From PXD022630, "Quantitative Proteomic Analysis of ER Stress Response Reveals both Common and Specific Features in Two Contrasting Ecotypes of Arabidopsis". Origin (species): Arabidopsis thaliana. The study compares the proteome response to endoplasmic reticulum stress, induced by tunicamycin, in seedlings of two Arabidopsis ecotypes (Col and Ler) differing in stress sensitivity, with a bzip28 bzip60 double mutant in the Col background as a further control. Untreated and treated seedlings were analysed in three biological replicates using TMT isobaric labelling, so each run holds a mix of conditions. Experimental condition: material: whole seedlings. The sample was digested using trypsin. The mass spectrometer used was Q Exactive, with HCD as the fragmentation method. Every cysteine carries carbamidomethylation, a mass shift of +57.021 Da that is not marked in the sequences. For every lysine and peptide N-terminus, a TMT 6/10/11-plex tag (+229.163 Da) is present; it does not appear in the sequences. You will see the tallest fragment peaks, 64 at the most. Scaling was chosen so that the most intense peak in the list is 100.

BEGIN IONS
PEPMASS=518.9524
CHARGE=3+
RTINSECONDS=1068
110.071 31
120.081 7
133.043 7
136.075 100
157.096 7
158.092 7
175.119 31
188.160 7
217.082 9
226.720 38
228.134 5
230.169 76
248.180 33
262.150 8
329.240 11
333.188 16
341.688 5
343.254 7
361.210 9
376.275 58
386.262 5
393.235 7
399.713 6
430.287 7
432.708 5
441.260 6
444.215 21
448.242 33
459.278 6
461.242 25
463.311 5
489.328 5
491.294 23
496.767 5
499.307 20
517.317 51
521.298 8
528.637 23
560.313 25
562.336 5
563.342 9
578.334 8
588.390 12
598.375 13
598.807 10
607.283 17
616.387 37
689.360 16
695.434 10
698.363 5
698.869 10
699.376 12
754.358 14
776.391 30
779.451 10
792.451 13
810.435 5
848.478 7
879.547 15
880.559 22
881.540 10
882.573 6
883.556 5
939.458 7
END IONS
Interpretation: VTSVYSEVQASR (confidence 0.99)
Elemental formula: C64[13C]4H112N17[15N]O23; Mass error: +6.5 ppm; Explained intensity: 52%; Bonds covered: 11 of 11; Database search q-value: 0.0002; Neutral mass: 1553.835 Da
Annotated peaks: Imm-Y (136.075), y1-NH3+ (158.092), y1+ (175.119), internal-SE (217.082), internal-VQ (228.134), tag ion (230.169), y2+ (262.150), b1+ (329.240), y3+ (333.188), b2+ (430.287), y4-NH3+ (444.215), y4+ (461.242), a3+ (489.328), b3-H2O+ (499.307), b3+ (517.317), y5+ (560.313), a4+ (588.390), b4-H2O+ (598.375), b4+ (616.387), y6+ (689.360), y7+ (776.391), b5+ (779.451), b6-H2O+ (848.478), y8+ (939.458)